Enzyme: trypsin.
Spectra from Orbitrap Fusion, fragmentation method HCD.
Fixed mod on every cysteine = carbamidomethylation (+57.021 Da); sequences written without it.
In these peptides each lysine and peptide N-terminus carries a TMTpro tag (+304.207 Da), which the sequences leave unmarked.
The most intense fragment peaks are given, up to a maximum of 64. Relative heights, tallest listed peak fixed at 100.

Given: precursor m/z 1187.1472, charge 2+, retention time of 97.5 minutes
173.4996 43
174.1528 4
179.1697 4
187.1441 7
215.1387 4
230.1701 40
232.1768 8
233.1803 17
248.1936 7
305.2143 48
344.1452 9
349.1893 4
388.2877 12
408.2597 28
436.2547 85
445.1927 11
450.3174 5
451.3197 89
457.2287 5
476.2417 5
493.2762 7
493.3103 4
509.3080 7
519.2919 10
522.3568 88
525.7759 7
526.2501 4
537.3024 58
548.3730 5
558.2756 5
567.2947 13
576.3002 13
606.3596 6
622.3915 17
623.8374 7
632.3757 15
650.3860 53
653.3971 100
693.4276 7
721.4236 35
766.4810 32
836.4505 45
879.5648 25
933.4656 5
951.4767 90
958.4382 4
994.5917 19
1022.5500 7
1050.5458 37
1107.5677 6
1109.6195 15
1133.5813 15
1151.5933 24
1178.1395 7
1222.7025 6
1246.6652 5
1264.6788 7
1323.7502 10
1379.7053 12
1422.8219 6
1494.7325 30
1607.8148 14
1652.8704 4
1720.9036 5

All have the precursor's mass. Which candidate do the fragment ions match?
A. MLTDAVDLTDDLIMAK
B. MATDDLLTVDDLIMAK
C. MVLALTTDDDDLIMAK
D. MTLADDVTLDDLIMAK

D fits best.

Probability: 0.99
Marked peaks:
187.1441  int(TL-28)
215.1387  int(TL)
305.2143  whole tag
344.1452  int(LDD)
408.2597  a1
436.2547  b1
445.1927  int(TLDD)
451.3197  y1
457.2287  int(LDDL)
509.3080  a2
519.2919  b2-18
522.3568  y2
537.3024  b2
622.3915  a3
632.3757  b3-18
650.3860  b3
653.3971  y3
693.4276  a4
721.4236  b4
766.4810  y4
836.4505  b5
879.5648  y5
933.4656  b6-18
951.4767  b6
994.5917  y6
1022.5500  a7
1050.5458  b7
1109.6195  y7
1133.5813  b8-18
1151.5933  b8
1178.1395  p-18^2
1222.7025  y8
1246.6652  b9-18
1264.6788  b9
1323.7502  y9
1379.7053  b10
1422.8219  y10
1494.7325  b11
1607.8148  b12
1652.8704  y12
1720.9036  b13